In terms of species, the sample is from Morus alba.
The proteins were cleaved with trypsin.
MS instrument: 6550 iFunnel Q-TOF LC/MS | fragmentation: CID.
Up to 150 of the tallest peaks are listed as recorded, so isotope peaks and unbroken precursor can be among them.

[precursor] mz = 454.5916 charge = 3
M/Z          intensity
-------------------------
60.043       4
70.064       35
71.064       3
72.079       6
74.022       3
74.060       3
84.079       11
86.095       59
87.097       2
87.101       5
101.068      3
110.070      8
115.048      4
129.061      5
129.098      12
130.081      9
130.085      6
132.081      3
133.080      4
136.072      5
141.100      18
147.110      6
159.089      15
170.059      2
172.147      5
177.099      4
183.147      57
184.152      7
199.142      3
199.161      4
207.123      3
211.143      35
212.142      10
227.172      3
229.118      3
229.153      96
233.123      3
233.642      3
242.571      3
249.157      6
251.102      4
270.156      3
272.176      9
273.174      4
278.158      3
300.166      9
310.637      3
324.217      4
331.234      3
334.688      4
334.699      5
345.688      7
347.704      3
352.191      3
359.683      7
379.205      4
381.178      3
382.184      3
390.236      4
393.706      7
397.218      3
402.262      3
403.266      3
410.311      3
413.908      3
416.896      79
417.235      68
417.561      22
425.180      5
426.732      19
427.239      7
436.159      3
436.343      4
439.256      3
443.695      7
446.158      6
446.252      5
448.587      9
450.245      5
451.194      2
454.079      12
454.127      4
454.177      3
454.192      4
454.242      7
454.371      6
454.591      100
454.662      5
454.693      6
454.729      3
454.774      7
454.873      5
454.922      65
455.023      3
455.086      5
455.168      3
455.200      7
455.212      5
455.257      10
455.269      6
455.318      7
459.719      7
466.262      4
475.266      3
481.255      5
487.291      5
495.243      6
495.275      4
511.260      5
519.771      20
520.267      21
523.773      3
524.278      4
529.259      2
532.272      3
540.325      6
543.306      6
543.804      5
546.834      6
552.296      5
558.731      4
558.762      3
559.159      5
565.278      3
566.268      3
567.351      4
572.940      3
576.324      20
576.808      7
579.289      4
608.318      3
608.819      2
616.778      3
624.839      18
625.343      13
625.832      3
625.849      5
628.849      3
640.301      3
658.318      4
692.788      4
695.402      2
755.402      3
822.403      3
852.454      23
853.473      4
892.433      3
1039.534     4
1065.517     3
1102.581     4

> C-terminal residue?
Lysine, K.

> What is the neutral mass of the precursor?
M = (m/z − 1.00728) × 3 = 1360.753 Da.

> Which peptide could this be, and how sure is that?
LPLWPSHEAALK
P(correct): 0.99
Other possibilities: none found

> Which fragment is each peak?
S immonium (60.043) | P immonium (70.064) | y1²⁺ (74.060) | L/I immonium (86.095) | L/I immonium 13C (87.097) | H immonium (110.070) | y1-NH3 (130.085) | y1 (147.110) | W immonium (159.089) | a2 (183.147) | a2 13C (184.152) | b2 (211.143) | y3 (331.234) | y6²⁺ (334.688) | y11³⁺ (416.896) | SHEA internal (425.180) | y8²⁺ (426.732) | parent-H2O³⁺ (448.587) | PSHE internal (451.194) | parent³⁺ (454.591) | y9-NH3²⁺ (511.260) | y9²⁺ (519.771) | y10²⁺ (576.324) | b11²⁺ (608.318) | b11²⁺ 13C (608.819) | y11²⁺ (624.839) | y11²⁺ 13C (625.343) | y11²⁺ 13C2 (625.849) | y7 (755.402) | y8 (852.454) | b10 (1102.581)